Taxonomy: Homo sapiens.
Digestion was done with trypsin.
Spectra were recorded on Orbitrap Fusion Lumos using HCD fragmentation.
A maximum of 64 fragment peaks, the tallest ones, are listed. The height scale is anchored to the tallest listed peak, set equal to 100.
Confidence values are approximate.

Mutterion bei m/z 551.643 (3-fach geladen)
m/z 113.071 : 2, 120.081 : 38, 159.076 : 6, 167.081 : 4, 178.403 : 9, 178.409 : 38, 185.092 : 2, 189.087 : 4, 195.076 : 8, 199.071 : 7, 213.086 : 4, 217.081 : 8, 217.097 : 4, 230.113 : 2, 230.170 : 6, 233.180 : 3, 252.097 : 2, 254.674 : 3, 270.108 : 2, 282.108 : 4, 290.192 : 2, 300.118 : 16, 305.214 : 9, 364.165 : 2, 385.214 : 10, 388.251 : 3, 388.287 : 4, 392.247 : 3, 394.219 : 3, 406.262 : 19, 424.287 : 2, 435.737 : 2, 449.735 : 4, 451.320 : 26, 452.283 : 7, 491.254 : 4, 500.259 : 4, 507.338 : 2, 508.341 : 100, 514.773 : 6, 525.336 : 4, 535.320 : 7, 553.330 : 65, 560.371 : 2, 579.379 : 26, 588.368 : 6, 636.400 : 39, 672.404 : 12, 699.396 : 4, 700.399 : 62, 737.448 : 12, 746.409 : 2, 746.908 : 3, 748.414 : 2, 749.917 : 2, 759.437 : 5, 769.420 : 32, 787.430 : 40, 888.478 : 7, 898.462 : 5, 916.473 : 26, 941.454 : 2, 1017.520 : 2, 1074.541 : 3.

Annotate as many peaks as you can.
451.320 -> y1 +K[TMTpro], 508.341 -> y2 +G, 254.674 -> y2²⁺, 579.379 -> y3 +A, 290.192 -> y3²⁺, 636.400 -> y4 +G, 737.448 -> y5 +T, 406.262 -> b1 +[TMTpro]-T, 553.330 -> b2 +F, 700.399 -> b3 +F, 787.430 -> b4 +S, 916.473 -> b5 +E, 1017.520 -> b6 +T, 1074.541 -> b7 +G, 535.320 -> b2-H2O, 769.420 -> b4-H2O, 898.462 -> b5-H2O, 525.336 -> a2, 672.404 -> a3, 759.437 -> a4, 888.478 -> a5, 159.076 -> int. TG, 189.087 -> int. SE-CO, 199.071 -> int. SE-H2O, 217.081 -> int. SE, 230.113 -> int. TGA, 120.081 -> imm. F, 305.214 -> whole tag

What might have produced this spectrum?
[TMTpro]-TFFSETGAGK[TMTpro]
Confidence: very high

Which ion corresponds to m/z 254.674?
At m/z 254.674: y2²⁺, corresponding to the last 2 residues (GK), charge 2+.